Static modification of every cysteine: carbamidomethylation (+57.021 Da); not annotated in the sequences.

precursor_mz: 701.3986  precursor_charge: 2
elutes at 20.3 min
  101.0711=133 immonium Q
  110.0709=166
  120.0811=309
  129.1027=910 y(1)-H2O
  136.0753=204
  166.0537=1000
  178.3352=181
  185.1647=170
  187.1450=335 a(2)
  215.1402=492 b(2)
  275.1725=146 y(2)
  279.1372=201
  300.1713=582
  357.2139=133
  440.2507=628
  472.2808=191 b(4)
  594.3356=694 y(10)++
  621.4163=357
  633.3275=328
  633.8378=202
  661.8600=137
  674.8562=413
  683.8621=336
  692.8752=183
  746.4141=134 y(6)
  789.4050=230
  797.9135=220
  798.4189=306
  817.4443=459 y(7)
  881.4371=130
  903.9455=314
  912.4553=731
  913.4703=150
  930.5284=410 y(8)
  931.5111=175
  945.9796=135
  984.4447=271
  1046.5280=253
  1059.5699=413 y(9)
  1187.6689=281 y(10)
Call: TLKELAETLQQK
Probability: 99%
Modified residues: none; Calculated monoisotopic mass: 1400.7875 Da; Precursor error: -3.5 ppm; Intensity explained: 35%; Cleavages seen: 6 of 11; Source protein: Putative peptidyl-tRNA hydrolase PTRHD1 (PTRHD1, Q6GMV3); Protein positions: 90-101; Protein's organism: Homo sapiens; Measured neutral mass: 1400.783 Da; Order not shown by the fragments: T1-L2, E7-Q10, Q11-K12

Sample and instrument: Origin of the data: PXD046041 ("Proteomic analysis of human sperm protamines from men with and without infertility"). Origin (species): Homo sapiens. The study assesses protamine isoforms and post-translational modifications in human sperm to find how they differ in infertile men with reduced sperm motility or low sperm count. Sperm from fertile normozoospermic men, infertile asthenozoospermic men and infertile oligoasthenoteratozoospermic men were analysed by top-down and bottom-up LC-MS. These bottom-up runs digest gel-isolated protamine bands with trypsin, chymotrypsin or elastase. Conditions of this sample: material: sperm; extract: acid-extracted protamines, gel bands of protamine 1 and 2. enzyme=trypsin. What were the spectra measured on? Orbitrap Fusion Lumos.